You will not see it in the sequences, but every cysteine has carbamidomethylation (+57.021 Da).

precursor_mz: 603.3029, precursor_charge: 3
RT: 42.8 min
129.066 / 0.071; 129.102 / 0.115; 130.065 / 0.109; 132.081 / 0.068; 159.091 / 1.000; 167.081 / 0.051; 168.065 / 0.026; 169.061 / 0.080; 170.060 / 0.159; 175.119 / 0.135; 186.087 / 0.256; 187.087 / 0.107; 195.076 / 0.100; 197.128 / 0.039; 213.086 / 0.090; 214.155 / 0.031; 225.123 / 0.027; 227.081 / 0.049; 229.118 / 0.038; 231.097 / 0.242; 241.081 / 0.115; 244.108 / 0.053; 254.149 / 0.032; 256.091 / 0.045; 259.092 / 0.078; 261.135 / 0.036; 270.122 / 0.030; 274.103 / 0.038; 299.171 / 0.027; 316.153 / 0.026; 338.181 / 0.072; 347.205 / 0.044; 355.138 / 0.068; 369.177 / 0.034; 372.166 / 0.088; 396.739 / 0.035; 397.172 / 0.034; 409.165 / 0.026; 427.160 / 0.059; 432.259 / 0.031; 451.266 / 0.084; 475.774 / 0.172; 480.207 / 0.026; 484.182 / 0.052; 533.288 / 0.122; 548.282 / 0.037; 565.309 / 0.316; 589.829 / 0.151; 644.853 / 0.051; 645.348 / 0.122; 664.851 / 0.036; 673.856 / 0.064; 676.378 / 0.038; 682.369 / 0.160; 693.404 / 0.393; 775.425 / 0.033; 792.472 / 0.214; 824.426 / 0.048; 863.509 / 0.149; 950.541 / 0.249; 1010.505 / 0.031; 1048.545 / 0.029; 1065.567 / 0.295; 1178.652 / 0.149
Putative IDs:
1. EEWGQLDSAVKNLYR, probability 99%
Modifications: none; Molecular formula: C80H122N22O26; Mass error: -1.8 ppm; Cleavages seen: 12 of 14
Assigned peaks: 159.09 = imm(W); 175.12 = y1; 186.09 = int. GQ; 229.12 = int. LD; 231.10 = a2; 241.08 = b2-18; 244.11 = int. WG; 256.09 = int. DSA-18; 259.09 = b2; 274.10 = int. DSA; 299.17 = int. GQL; 338.18 = y2; 347.21 = y5^2; 372.17 = int. WGQ; 396.74 = y6^2; 427.16 = b3-18; 432.26 = y7^2; 451.27 = y3; 475.77 = y8^2; 484.18 = b4-18; 533.29 = y9^2; 548.28 = y4-17; 565.31 = y4; 589.83 = y10^2; 644.85 = y11-18^2; 645.35 = y11-17^2; 673.86 = y12-17^2; 676.38 = y5-17; 682.37 = y12^2; 693.40 = y5; 792.47 = y6; 863.51 = y7; 950.54 = y8; 1048.55 = y9-17; 1065.57 = y9; 1178.65 = y10

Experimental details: Fragmentation by HCD. The peptides are synthetic standards.